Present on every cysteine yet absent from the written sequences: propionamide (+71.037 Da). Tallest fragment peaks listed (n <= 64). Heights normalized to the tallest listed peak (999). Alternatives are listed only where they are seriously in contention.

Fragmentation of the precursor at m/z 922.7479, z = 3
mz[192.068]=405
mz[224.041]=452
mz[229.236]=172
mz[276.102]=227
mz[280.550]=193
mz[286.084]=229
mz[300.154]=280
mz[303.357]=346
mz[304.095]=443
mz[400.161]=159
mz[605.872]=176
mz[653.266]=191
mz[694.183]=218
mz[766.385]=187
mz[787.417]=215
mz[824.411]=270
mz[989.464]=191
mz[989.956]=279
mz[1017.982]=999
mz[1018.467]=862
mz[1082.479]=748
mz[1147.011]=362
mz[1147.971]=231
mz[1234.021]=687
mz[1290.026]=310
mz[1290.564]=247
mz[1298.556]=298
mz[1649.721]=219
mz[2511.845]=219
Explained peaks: internal EC-CO 276.10; internal EC-H2O 286.08; b3 300.15; internal EC 304.10; y13^2 766.39; y17^2 989.46; y18^2 1017.98; y19^2 1082.48; y20^2 1147.01; y21^2 1234.02; y22-NH3^2 1290.03; y22^2 1298.56
Proposed peptides: {"AVECEEGSEDDESLREMVELAAQR": "90%"}
Modified residues: only the fixed ones; Elemental formula: C110H180N32O47S2; Monoisotopic mass: 2765.2120 Da; Explained intensity: 51%; Bond coverage: 7 of 23; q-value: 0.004; Neutral mass: 2765.222 Da

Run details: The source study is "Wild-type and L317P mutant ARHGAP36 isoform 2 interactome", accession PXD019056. Taxonomy: Mus musculus. Conditions of this sample: strain: NIH-3T3; material: fibroblast cells; treatment: retroviral transduction of ARHGAP36-LAP; time: 24 hours after transduction; medium: DMEM with 10% calf serum; extract: LAP tandem affinity purification (anti-GFP and S-protein beads), on-bead digest. The protease used was trypsin.